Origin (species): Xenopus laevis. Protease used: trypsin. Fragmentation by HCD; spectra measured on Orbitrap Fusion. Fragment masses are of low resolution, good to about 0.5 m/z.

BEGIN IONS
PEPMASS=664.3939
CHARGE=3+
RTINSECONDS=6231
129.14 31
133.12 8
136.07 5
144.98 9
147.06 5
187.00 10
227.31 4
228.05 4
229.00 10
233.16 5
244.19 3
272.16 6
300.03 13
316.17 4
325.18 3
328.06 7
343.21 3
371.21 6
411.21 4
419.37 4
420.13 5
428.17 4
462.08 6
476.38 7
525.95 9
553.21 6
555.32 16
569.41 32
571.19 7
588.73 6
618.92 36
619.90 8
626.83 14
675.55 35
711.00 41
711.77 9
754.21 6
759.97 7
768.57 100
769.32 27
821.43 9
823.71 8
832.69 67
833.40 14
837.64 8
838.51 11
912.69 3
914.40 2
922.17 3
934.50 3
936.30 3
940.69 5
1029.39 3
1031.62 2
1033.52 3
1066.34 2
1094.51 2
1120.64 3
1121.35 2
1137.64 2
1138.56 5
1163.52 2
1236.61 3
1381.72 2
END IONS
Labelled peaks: y2 +PR = 272.16; y3 +V = 371.21; y7 = 838.51; y8 2+ +L = 476.38; y9 2+ +V = 525.95; y10 +S = 1137.64; y10 2+ = 569.41; y11 +V = 1236.61; y11 2+ = 618.92; y12 2+ +L = 675.55; y13 2+ +A = 711.00; y14 2+ +D = 768.57; y15 2+ +K = 832.69; y15 3+ = 555.32; y17 3+ +DV = 626.83; b2 +(+42.01)-AD = 229.00; b3 +V = 328.06; b5 +KD = 571.19; y7-NH3 = 821.43; y8-NH3 = 934.50; y10-NH3 = 1120.64; y15-H2O 2+ = 823.71; b5-H2O = 553.21; a3 = 300.03
Candidates, best first:
1) (+42.01)-ADVKDALVSVLPTIRVPR | 99%
PTMs: acetylation on the N-terminus
Molecular formula: C89H155N25O26
Monoisotopic mass: 1990.1575 Da
Backbone bonds with an ion: 13 of 17
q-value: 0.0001
Order not shown by the fragments: P12-R15, P17-R18